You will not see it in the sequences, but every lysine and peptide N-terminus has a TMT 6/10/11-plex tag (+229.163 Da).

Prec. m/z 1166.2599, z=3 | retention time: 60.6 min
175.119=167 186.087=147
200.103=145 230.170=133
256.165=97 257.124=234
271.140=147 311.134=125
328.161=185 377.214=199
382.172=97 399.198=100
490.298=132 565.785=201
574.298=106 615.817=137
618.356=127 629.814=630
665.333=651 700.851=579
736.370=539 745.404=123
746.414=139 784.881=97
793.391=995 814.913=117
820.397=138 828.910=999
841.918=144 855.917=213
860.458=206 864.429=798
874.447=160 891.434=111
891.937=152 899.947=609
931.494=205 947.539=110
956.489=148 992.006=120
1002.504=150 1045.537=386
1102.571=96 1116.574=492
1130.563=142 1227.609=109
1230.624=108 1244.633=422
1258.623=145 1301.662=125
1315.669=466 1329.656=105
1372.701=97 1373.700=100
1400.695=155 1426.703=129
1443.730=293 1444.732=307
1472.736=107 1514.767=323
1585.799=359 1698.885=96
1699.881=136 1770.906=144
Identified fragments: 175.119: y(1)+, 377.214: y(3)+, 490.298: y(4)+, 618.356: y(5)+, 746.414: y(6)+, 860.458: y(7)+, 931.494: y(8)+, 1045.537: y(9)+, 1116.574: y(10)+, 1244.633: y(11)+, 1315.669: y(12)+, 1443.730: y(13)+, 1514.767: y(14)+, 1698.885: y(16)+, 745.404: b(4)+, 874.447: b(5)+, 1002.504: b(6)+, 1130.563: b(7)+, 565.785: b(7)++, 1258.623: b(8)+, 629.814: b(8)++, 1329.656: b(9)+, 665.333: b(9)++, 1400.695: b(10)+, 700.851: b(10)++, 736.370: b(11)++, 793.391: b(12)++, 828.910: b(13)++, 864.429: b(14)++, 899.947: b(15)++, 956.489: b(16)++, 992.006: b(17)++, 1227.609: y(11)-NH3+, 1426.703: y(13)-NH3+, 784.881: b(12)-NH3++, 820.397: b(13)-NH3++, 855.917: b(14)-NH3++, 891.434: b(15)-NH3++, 1102.571: a(7)+, 1230.624: a(8)+, 1301.662: a(9)+, 1372.701: a(10)+, 186.087: int(AN), 200.103: int(QA), 256.165: int(AAI), 257.124: int(QQ), 271.140: int(QAA), 328.161: int(QQA), 399.198: int(QQAA), 230.170: whole tag, 891.937: b(15)-NH3++ isotope, 1373.700: a(10)+ isotope, 1444.732: y(13)+ isotope, 1699.881: y(16)+ isotope
Potential peptides:
#1 RTEEEQQQAAANAAAIAAQAQANANQQLTTR [99%]
Mods: only the fixed ones | Elemental formula: C139[13C]4H239N48[15N]O53 | Monoisotopic mass: 3495.7617 Da | Matched intensity: 91% | Bond coverage: 26 of 30 | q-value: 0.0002 | Residues the ladder does not order: R1-E4

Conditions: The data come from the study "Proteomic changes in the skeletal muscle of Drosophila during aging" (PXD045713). Species sampled: Drosophila melanogaster. The sample: run type: fraction series; strain: w1118; material: thorax (skeletal muscle), male; mixed conditions: age 1 week and 8 weeks; fraction: 11. Proteins were subjected to digestion with trypsin. Measured on Orbitrap Fusion (HCD).